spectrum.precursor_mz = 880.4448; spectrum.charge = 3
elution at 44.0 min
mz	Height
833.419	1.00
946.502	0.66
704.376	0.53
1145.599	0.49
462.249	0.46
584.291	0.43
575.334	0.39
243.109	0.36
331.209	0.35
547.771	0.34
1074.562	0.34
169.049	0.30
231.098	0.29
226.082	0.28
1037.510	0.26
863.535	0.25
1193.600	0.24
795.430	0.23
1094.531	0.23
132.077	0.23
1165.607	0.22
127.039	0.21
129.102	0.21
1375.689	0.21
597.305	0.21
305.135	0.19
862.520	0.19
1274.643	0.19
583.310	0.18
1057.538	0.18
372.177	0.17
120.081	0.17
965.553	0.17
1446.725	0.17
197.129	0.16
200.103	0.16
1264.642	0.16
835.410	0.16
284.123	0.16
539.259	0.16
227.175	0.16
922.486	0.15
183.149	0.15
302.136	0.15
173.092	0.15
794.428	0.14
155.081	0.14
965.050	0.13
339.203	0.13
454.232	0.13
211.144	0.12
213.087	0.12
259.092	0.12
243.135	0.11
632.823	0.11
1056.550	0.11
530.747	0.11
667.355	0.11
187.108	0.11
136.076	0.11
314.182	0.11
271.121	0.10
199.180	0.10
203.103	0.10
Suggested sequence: NQQGRPLQDGVATEAQIEEIMRGV
Probability correct: 0.99
Intensity explained: 75%
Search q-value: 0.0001
Termini: one end was not made by the enzyme
Residues the ladder does not order: N1-Q2, Q3-R5, P6-L7, R22-V24
Annotation: 155.08 int AT-H2O; 173.09 int AT; 183.15 int PL-CO; 200.10 int AQ; 203.10 int TE-CO; 211.14 int PL; 213.09 int TE-H2O; 226.08 b2-NH3+; 231.10 int TE; 243.11 b2+; 243.14 int IE; 259.09 int EE; 284.12 int ATE-H2O; 302.14 int ATE; 314.18 y3-NH3+; 331.21 y3+; 339.20 int PLQ; 372.18 int IEE; 454.23 int PLQD; 462.25 y4+; 539.26 b10-NH3++; 547.77 b10++; 575.33 y5+; 584.29 b5+; 597.31 b11++; 632.82 b12++; 704.38 y6+; 794.43 b7+; 833.42 y7+; 922.49 b8+; 946.50 y8+; 1037.51 b9+; 1056.55 y9-H2O+; 1057.54 y9-NH3+; 1074.56 y9+; 1094.53 b10+; 1145.60 y10+; 1165.61 a11+; 1193.60 b11+; 1264.64 b12+; 1274.64 y11+; 1375.69 y12+; 1446.73 y13+

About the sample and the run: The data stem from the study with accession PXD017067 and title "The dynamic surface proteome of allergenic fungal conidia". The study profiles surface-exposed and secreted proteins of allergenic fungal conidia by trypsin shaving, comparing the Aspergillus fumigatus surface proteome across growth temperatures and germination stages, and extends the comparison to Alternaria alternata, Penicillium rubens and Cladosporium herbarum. Recorded for this sample: organism: Alternaria alternata; material: resting conidia. Protease: trypsin. MS instrument: Q Exactive.